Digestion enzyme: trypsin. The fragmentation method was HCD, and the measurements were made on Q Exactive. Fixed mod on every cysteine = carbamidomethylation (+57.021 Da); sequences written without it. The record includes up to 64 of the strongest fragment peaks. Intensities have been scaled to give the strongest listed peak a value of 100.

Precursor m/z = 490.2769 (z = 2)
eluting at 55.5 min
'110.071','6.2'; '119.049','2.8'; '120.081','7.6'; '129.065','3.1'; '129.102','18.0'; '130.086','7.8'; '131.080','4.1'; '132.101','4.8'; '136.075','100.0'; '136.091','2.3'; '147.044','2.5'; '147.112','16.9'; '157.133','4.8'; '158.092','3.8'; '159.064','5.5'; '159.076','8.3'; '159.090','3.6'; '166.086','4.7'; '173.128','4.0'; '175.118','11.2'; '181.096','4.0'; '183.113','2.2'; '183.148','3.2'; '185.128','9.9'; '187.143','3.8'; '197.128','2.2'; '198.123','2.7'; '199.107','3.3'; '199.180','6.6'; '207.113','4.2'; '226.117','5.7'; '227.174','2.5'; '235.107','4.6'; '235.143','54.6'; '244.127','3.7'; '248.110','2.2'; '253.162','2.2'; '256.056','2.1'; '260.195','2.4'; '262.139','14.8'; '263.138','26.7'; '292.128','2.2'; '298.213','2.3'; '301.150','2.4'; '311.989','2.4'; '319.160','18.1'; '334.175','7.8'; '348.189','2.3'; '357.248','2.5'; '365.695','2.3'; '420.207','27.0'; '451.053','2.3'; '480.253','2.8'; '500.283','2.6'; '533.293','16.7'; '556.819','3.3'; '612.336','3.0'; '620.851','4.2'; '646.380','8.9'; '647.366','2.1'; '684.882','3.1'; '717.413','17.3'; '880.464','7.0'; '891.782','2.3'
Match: VYAIITGN(+0.98)K, 99%
Mods: deamidation on N8
Precursor mass error: +0.7 ppm
Observed mass: 978.539 Da
Stretches of unproven order: V1-Y2
Annotated peaks:
'110.071','6.2' ?; '119.049','2.8' ?; '120.081','7.6' ?; '129.065','3.1' ?; '129.102','18.0' y1-H2O+; '130.086','7.8' y1-NH3+; '131.080','4.1' TG-CO internal; '132.101','4.8' ?; '136.075','100.0' imm. Y; '136.091','2.3' ?; '147.044','2.5' ?; '147.112','16.9' y1+; '157.133','4.8' AI-CO internal; '158.092','3.8' ?; '159.064','5.5' ?; '159.076','8.3' TG internal; '159.090','3.6' ?; '166.086','4.7' ?; '173.128','4.0' ?; '175.118','11.2' ?; '181.096','4.0' ?; '183.113','2.2' ?; '183.148','3.2' ?; '185.128','9.9' AI internal; '187.143','3.8' ?; '197.128','2.2' ?; '198.123','2.7' ?; '199.107','3.3' ?; '199.180','6.6' II-CO internal; '207.113','4.2' YA-CO internal; '226.117','5.7' ?; '227.174','2.5' II internal; '235.107','4.6' YA internal; '235.143','54.6' a2+; '244.127','3.7' y2-H2O+; '248.110','2.2' ?; '253.162','2.2' ?; '256.056','2.1' ?; '260.195','2.4' ?; '262.139','14.8' y2+; '263.138','26.7' b2+; '292.128','2.2' ?; '298.213','2.3' AII internal; '301.150','2.4' y3-H2O+; '311.989','2.4' ?; '319.160','18.1' y3+; '334.175','7.8' b3+; '348.189','2.3' YAI internal; '357.248','2.5' ?; '365.695','2.3' ?; '420.207','27.0' y4+; '451.053','2.3' ?; '480.253','2.8' ?; '500.283','2.6' ?; '533.293','16.7' y5+; '556.819','3.3' ?; '612.336','3.0' ?; '620.851','4.2' ?; '646.380','8.9' y6+; '647.366','2.1' ?; '684.882','3.1' ?; '717.413','17.3' y7+; '880.464','7.0' ?; '891.782','2.3' ?